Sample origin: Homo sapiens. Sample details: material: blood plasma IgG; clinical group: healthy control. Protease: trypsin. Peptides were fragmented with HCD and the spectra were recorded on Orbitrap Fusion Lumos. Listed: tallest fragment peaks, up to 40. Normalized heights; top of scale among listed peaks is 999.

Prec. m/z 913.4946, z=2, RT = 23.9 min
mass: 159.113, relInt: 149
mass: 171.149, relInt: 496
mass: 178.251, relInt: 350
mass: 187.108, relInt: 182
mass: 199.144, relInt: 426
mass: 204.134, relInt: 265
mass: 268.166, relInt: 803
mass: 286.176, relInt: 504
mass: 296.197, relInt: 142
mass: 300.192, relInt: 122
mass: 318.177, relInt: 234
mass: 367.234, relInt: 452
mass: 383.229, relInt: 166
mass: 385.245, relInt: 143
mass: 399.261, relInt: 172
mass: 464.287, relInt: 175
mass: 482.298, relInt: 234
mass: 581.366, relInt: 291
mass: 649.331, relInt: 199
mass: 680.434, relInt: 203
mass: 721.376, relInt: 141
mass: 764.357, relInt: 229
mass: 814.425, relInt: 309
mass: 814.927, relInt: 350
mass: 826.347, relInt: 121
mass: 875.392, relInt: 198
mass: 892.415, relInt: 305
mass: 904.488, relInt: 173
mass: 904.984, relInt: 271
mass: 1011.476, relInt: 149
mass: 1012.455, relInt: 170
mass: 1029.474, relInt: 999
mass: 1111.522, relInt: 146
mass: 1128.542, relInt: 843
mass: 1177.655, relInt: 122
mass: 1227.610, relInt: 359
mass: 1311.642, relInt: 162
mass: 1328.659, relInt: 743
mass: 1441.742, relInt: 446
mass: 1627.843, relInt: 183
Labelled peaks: {"y2": 204.13, "y3": 318.18, "y5": 649.33, "y6": 764.36, "y7": 892.42, "y8": 1029.47, "y9": 1128.54, "y10": 1227.61, "y11": 1328.66, "y12": 1441.74, "y12^2+": 721.38, "y14": 1627.84, "y14^2+": 814.43, "b2": 199.14, "b3": 286.18, "b4": 385.25, "b11": 1177.66, "y2-NH3": 187.11, "y7-NH3": 875.39, "y8-NH3": 1012.46, "y9-NH3": 1111.52, "y11-NH3": 1311.64, "b3-H2O": 268.17, "b4-H2O": 367.23, "b6-H2O": 581.37, "b7-H2O": 680.43, "a2": 171.15, "prec-H2O^2+": 904.49, "prec-NH3^2+": 904.98, "SVL internal": 300.19, "VSVL internal": 399.26, "y14^2+ isotope": 814.93}
Peptide: VVSVLTVVHQDW[Dioxidation]LNGK, 90%
Molecular formula: C82H132N22O25
Theoretical neutral mass: 1824.9734 Da
Cleavages seen: 12 of 15
Protein: Immunoglobulin heavy constant gamma 2 (IGHG2, P01859)
Location: 181-196
Organism: Homo sapiens
Residues the ladder does not order: W12-L13, G15-K16